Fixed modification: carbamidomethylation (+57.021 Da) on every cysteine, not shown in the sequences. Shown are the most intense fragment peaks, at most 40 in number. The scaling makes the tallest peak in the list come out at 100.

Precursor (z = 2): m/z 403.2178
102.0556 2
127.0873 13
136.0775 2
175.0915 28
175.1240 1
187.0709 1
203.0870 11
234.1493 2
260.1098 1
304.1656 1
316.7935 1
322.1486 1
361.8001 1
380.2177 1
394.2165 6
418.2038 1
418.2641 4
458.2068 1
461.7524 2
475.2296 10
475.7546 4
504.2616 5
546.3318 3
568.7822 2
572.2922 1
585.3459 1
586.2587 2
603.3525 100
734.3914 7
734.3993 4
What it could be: {"AMGQAISK": 0.90}
Precursor error: +5.8 ppm
Cleavages seen: 5 of 7
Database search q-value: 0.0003
Neutral mass: 804.421 Da
Peak assignments: 603.3525 y6+; 175.0915 a2+; 203.0870 b2+; 734.3914 y7+; 394.2165 precursor-H2O++; 418.2641 y4+; 546.3318 y5+; 234.1493 y2+; 260.1098 b3+; 572.2922 b6+; 585.3459 y6-H2O+

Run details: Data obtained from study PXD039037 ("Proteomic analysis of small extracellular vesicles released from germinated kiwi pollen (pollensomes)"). The biological material was derived from Actinidia chinensis. Extracellular vesicles (pollensomes) were isolated from the medium of kiwi pollen germinated in vitro and profiled by proteomics. The aim was to characterise the vesicle proteome and its markers such as ALIX homolog. Recorded for this sample: material: extracellular vesicles from pollen; treatment: germinated pollen; medium: germination medium (10% sucrose, boric acid, calcium nitrate). Digest: trypsin. MS instrument: TripleTOF 6600.